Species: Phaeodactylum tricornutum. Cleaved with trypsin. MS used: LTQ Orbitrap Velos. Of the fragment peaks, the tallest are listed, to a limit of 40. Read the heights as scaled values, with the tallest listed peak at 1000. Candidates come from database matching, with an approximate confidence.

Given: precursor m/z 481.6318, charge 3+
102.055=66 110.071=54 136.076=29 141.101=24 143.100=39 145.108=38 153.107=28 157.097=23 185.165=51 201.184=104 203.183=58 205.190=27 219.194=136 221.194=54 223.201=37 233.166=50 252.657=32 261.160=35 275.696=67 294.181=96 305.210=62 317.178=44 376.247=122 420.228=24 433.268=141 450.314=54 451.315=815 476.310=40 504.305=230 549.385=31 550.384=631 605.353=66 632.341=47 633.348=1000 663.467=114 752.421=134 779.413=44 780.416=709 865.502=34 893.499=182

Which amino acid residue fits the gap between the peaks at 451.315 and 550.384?
It works out to 99.069, which fits valine (V) (residue mass 99.068).

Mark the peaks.
451.32: y1 +K[iTRAQ8plex] | 550.38: y2 +V | 275.70: y2^2 | 663.47: y3 +L | 376.25: b1 +[iTRAQ8plex]-A | 433.27: b2 +G | 504.31: b3 +A | 633.35: b4 +E | 780.42: b5 +F | 893.50: b6 +L | 476.31: a3 | 605.35: a4 | 752.42: a5 | 865.50: a6 | 233.17: FL-CO internal | 261.16: FL internal | 102.06: immonium E | 305.21: cleaved tag

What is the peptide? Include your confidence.
[iTRAQ8plex]-AGAEFLVK[iTRAQ8plex] 0.99